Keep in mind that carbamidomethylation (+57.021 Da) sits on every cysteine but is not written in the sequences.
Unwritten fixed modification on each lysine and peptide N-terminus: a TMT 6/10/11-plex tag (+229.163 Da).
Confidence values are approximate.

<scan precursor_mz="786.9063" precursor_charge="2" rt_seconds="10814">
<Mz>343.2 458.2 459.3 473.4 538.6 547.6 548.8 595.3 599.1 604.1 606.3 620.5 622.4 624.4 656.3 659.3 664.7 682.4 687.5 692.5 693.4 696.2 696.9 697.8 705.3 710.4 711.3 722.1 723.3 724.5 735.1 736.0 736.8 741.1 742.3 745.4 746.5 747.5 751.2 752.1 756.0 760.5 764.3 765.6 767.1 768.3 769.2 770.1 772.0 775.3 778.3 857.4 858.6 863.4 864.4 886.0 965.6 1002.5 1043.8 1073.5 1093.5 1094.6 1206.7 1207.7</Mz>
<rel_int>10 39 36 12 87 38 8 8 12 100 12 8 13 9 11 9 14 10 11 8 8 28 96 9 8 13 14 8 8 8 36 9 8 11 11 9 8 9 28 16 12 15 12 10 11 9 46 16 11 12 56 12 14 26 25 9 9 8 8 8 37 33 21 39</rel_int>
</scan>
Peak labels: 778.3 -> prec-H2O(2+) | 1093.5 -> b9 | 735.1 -> b5 | 863.4 -> b7 | 1206.7 -> b10 | 710.4 -> y6 | 764.3 -> y7-NH3 or a6 | 473.4 -> a3 | 343.2 -> b1 | 736.0 -> b5 isotope
Candidate: LASAYGATELQGY, 0.65 / other, 0.35
Measured neutral mass: 1571.798 Da

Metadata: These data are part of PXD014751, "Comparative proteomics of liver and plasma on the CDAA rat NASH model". The biological source of the sample is Rattus norvegicus. Recorded for this sample: strain: Han Wistar (RjHan:WI); time: 12 weeks on diet; diet: CDAA and CSAA animals mixed in one TMT plex. Digestion protease: trypsin. Instrument: Orbitrap Fusion Lumos (fragmentation by CID). MS2 resolution: low (0.5 m/z tolerance).